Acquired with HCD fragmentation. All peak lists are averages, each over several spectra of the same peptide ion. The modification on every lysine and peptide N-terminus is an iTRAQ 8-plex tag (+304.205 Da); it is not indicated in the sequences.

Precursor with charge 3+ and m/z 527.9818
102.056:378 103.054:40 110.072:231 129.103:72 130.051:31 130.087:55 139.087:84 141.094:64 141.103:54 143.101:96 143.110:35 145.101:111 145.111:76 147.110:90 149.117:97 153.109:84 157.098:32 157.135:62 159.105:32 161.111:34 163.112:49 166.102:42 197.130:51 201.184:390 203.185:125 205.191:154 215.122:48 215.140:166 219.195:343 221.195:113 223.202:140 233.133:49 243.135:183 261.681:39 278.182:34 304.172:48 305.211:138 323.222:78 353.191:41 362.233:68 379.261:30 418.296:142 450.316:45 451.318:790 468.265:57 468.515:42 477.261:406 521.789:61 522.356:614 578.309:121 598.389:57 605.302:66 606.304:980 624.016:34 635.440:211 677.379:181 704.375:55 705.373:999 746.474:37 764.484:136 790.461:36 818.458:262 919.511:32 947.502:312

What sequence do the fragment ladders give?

The precursor, m/z 527.9818 with charge state 3+, has neutral mass 1580.924 Da.

Series: y; read from: C-terminus; start: water plus a proton (19.018):
y1 451.318: +432.300 = K(+304.21)
y2 522.356: +71.038 = A
y3 635.440: +113.084 = L/I
y4 764.484: +129.044 = E
From the final y ion to the full peptide (MH+): 817.45 = a gap (residues unknown)

Here is the b series, read from the N-terminus and starting from a proton (1.007):
b1 362.233: +361.226 = G with the terminal +304.21
b2 477.261: +115.028 = D
b3 606.304: +129.043 = E
b4 705.373: +99.069 = V
b5 818.458: +113.085 = L/I
b6 947.502: +129.044 = E
Whole peptide (MH+, less water) minus the last b ion: 616.42 = a gap (residues unknown)

The assignment is GDEVIELAK, and calculation gives its mass as 1580.923 Da. Note that the steps do not separate L from I.

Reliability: 0.99
Peak labels: 451.318 is y1, 522.356 is y2, 261.681 is y2 2+, 635.440 is y3, 764.484 is y4, 362.233 is b1, 477.261 is b2, 606.304 is b3, 705.373 is b4, 818.458 is b5, 947.502 is b6, 746.474 is y4-H2O, 578.309 is a3, 677.379 is a4, 790.461 is a5, 919.511 is a6, 215.140 is int(IE-CO), 243.135 is int(IE), 102.056 is imm E, 305.211 is tag ion